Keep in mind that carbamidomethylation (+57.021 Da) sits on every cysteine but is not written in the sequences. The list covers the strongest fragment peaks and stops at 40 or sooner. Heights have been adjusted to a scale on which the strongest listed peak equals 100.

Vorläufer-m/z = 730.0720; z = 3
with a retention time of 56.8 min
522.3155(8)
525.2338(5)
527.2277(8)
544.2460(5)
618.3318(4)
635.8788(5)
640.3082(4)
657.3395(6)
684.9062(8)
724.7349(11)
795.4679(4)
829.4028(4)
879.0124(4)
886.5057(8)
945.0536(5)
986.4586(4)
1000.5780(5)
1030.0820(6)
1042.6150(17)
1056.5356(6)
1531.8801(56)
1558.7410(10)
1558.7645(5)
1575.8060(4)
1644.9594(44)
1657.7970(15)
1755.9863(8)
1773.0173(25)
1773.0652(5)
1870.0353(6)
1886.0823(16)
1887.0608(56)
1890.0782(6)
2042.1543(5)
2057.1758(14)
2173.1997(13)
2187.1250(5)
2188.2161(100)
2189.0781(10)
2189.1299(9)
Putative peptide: MGINQIYVNLPVKDILETK (0.90)
Chemical formula: C99H166N24O29S
Precursor error: -1.4 ppm
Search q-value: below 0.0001
Order not fixed by the main ion series: V8-L10, P11-K19
Assigned peaks:
| m/z | ion |
|---|---|
| 2188.2161 | p |
| 1531.8801 | y13 |
| 1887.0608 | y16 |
| 1644.9594 | y14 |
| 1773.0173 | y15 |
| 1042.6150 | y9 |
| 2057.1758 | y18 |
| 527.2277 | b5-17 |
| 684.9062 | y12^2 |
| 1755.9863 | y15-17 |
| 657.3395 | b6 |
| 1870.0353 | y16-17 |
| 1000.5780 | y17^2 |
| 640.3082 | b6-17 |

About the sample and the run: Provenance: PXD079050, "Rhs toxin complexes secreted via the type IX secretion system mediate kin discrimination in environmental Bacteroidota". The analysed material came from Chryseobacterium nematophagum. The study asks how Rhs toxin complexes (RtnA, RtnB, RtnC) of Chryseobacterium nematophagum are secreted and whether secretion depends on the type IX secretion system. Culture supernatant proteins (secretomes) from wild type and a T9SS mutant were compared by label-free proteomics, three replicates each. Sample details: material: culture supernatant (secreted proteins); time: overnight culture; extract: TCA precipitation. Digestion of the proteins employed trypsin. The peptides were measured on timsTOF HT.